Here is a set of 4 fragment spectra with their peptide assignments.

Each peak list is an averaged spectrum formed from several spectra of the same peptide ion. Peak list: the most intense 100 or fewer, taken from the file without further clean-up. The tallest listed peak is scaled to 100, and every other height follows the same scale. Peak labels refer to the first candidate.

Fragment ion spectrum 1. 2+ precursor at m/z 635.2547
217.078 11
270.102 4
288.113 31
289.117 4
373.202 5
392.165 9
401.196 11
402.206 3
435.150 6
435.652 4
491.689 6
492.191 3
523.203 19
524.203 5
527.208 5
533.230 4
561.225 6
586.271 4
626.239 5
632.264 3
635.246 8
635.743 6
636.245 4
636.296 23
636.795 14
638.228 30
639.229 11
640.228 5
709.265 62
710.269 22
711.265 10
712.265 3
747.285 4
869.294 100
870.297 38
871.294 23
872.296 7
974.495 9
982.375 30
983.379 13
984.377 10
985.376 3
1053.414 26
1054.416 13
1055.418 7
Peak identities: y_3 392.17 | y_4 523.20 | y_5 638.23 | y_6 709.27 | y_7 869.29 | y_7 2+ 435.15 | y_8 982.38 | y_8 2+ 491.69 | y_9 1053.41 | y_9 2+ 527.21 | b_2 217.08 | b_3 288.11 | b_4 401.20 | b_5 561.23 | b_6 632.26 | b_7 747.29 | b_3-H2O 270.10 | a_4 373.20 | a_5 533.23 | parent-H2O 2+ 626.24 | parent 2+ 635.25 | b_3 isotope 289.12 | b_4 isotope 402.21 | y_7 2+ isotope 435.65 | y_8 2+ isotope 492.19 | y_4 isotope 524.20 | parent 2+ isotope 635.74 | parent 2+ 2nd isotope 636.25 | y_5 isotope 639.23 | y_5 2nd isotope 640.23 | y_6 isotope 710.27 | y_6 2nd isotope 711.27 | y_6 3rd isotope 712.27 | y_7 isotope 870.30 | y_7 2nd isotope 871.29 | y_7 3rd isotope 872.30 | y_8 isotope 983.38 | y_8 2nd isotope 984.38 | y_8 3rd isotope 985.38 | y_9 isotope 1054.42 | y_9 2nd isotope 1055.42
Likeliest peptide: SEALC[Carbamidomethyl]ADMGC[Carbamidomethyl]R - firm, 99%
Residues whose order the peaks leave open: S1-E2, G9-R11

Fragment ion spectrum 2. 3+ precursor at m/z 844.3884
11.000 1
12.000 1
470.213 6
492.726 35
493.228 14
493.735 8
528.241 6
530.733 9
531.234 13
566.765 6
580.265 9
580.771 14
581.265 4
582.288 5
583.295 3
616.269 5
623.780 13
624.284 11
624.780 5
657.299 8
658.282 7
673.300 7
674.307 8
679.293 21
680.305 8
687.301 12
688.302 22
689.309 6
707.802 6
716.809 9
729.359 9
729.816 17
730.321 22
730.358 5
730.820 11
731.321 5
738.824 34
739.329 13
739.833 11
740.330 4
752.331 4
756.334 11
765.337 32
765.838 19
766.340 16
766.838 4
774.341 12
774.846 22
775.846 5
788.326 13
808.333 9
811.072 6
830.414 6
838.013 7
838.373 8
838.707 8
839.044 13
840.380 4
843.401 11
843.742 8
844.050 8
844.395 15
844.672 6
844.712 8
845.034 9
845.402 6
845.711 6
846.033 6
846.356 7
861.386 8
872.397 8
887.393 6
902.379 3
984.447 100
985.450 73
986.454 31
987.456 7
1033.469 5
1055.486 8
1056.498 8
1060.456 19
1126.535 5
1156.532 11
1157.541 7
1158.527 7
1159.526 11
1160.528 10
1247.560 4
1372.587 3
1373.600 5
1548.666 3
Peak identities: y_5 673.30 | y_6 788.33 | y_7 887.39 | y_8 984.45 | y_8 2+ 492.73 | y_9 1055.49 | y_9 2+ 528.24 | y_10 1156.53 | y_12 1372.59 | b_6 582.29 | b_7 729.36 | b_8 830.41 | b_10 1060.46 | b_10 2+ 530.73 | b_11 1159.53 | b_11 2+ 580.27 | b_12 2+ 623.78 | b_13 2+ 688.30 | b_14 2+ 738.82 | b_15 2+ 774.34 | b_17 2+ 872.40 | b_13-H2O 2+ 679.29 | b_14-H2O 2+ 729.82 | b_14-NH3 2+ 730.32 | b_15-H2O 2+ 765.34 | parent-H2O 3+ 838.37 | y_8 2+ isotope 493.23 | y_8 2+ 2nd isotope 493.74 | b_6 isotope 583.30 | b_12 2+ isotope 624.28 | b_12 2+ 2nd isotope 624.78 | b_7 isotope 730.36 | b_14-NH3 2+ isotope 730.82 | b_14-NH3 2+ 2nd isotope 731.32 | b_14 2+ isotope 739.33 | b_14 2+ 2nd isotope 739.83 | b_14 2+ 3rd isotope 740.33 | b_15-H2O 2+ isotope 765.84 | b_15-H2O 2+ 2nd isotope 766.34 | b_15-H2O 2+ 3rd isotope 766.84 | parent-H2O 3+ isotope 838.71 | parent-H2O 3+ 2nd isotope 839.04 | y_8 isotope 985.45 | y_8 2nd isotope 986.45 | y_8 3rd isotope 987.46 | y_9 isotope 1056.50 | y_10 isotope 1157.54 | y_10 2nd isotope 1158.53 | b_11 isotope 1160.53
Likeliest peptide: RPDGGVFTDDVSETAPVDGYFMR - firm, 99%
Residues whose order the peaks leave open: R1-V6, G19-R23

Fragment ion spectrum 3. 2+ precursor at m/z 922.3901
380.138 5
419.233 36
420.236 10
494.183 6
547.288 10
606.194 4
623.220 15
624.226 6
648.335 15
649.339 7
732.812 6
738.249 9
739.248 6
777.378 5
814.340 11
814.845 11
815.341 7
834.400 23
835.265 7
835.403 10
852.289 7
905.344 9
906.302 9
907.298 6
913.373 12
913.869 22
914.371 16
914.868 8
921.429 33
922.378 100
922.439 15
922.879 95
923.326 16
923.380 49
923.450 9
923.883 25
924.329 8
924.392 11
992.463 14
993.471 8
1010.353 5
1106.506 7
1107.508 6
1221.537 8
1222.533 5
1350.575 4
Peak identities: y_3 419.23 | y_4 547.29 | y_5 648.34 | y_6 777.38 | y_7 834.40 | y_9 992.46 | y_10 1106.51 | y_11 1221.54 | y_12 1350.58 | y_13 2+ 732.81 | y_14 2+ 814.34 | b_3 380.14 | b_4 494.18 | b_5 623.22 | b_6 738.25 | b_7 852.29 | b_9 1010.35 | b_5-NH3 606.19 | b_7-NH3 835.27 | b_8-NH3 906.30 | parent-H2O 2+ 913.37 | parent-NH3 2+ 913.87 | parent 2+ 922.38 | y_3 isotope 420.24 | b_5 isotope 624.23 | y_5 isotope 649.34 | b_6 isotope 739.25 | y_14 2+ isotope 814.85 | y_14 2+ 2nd isotope 815.34 | y_7 isotope 835.40 | b_8-NH3 isotope 907.30 | parent-NH3 2+ isotope 914.37 | parent-NH3 2+ 2nd isotope 914.87 | parent 2+ isotope 922.88 | parent 2+ 2nd isotope 923.38 | parent 2+ 3rd isotope 923.88 | y_9 isotope 993.47 | y_10 isotope 1107.51 | y_11 isotope 1222.53
Likeliest peptide: TDYNEDNASGETQPFR - firm, 99%
Residues whose order the peaks leave open: T1-D2, A8-S9, P14-R16

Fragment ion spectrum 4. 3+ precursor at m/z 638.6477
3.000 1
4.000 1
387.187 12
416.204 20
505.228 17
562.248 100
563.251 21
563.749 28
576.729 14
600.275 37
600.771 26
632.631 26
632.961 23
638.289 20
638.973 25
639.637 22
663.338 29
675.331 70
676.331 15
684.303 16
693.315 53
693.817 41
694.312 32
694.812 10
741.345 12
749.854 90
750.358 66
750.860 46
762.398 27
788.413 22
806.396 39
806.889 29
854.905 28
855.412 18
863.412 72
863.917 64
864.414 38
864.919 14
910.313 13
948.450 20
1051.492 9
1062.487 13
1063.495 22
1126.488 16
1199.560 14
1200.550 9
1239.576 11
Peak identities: y_4 505.23 | y_5 562.25 | y_6 675.33 | y_7 788.41 | y_8 948.45 | y_9 1062.49 | y_10 1199.56 | y_10 2+ 600.28 | y_11 2+ 693.32 | y_12 2+ 749.85 | y_13 2+ 806.40 | y_14 2+ 863.41 | b_4 416.20 | b_9 1126.49 | b_9 2+ 563.75 | b_10 1239.58 | y_11-H2O 2+ 684.30 | y_12-NH3 2+ 741.35 | y_14-NH3 2+ 854.91 | parent-H2O 3+ 632.63 | y_5 isotope 563.25 | y_10 2+ isotope 600.77 | parent-H2O 3+ isotope 632.96 | y_6 isotope 676.33 | y_11 2+ isotope 693.82 | y_11 2+ 2nd isotope 694.31 | y_11 2+ 3rd isotope 694.81 | y_12 2+ isotope 750.36 | y_12 2+ 2nd isotope 750.86 | y_13 2+ isotope 806.89 | y_14-NH3 2+ isotope 855.41 | y_14 2+ isotope 863.92 | y_14 2+ 2nd isotope 864.41 | y_14 2+ 3rd isotope 864.92 | y_10 isotope 1200.55
Likeliest peptide: STNILWHNC[Carbamidomethyl]LIGQSDR - firm, 99%
Residues whose order the peaks leave open: S1-T2, Q13-R16

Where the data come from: The material is from Zea mays. Fragmentation mode: CID.